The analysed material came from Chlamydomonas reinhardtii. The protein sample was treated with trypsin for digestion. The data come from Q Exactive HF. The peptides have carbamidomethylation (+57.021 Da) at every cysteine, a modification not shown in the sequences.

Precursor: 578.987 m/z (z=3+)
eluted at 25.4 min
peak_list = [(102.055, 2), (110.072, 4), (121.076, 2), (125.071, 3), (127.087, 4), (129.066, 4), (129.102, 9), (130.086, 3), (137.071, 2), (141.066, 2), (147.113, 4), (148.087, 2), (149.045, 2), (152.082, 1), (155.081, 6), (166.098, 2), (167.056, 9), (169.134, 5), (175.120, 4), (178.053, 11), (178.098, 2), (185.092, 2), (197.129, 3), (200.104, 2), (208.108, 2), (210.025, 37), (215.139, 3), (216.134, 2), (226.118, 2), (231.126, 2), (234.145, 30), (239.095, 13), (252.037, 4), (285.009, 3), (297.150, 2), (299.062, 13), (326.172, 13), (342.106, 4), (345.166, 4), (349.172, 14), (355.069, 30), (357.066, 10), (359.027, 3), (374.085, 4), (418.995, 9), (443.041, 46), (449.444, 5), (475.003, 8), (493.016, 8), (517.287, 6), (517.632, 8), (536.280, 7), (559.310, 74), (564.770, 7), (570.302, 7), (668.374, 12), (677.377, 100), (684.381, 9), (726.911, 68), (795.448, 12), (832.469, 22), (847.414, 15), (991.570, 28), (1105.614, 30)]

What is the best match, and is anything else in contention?
AGGPVVRPQEGKPIN[Deamidated]SK 0.99

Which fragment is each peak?
102.055 immonium E; 127.087 internal-GP-28; 129.066 b(2); 129.102 y(1)-18; 130.086 y(1)-17; 147.113 y(1); 155.081 internal-GP; 169.134 internal-PV-28; 197.129 internal-PV; 216.134 y(2)-18; 226.118 internal-PQ; 234.145 y(2); 326.172 internal-PIN[Deamidated]; 349.172 y(3); 559.310 y(5); 668.374 y(12)-18^2; 677.377 y(12)^2; 726.911 y(13)^2; 832.469 y(16)^2

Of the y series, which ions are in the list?
y1, y2, y3, y5, y12, y13 and y16.

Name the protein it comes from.
GTP-binding protein YPTC1 (YPTC1, Q39571), residues 182 to 198.

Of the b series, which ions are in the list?
b2.

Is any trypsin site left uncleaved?
Zero missed sites.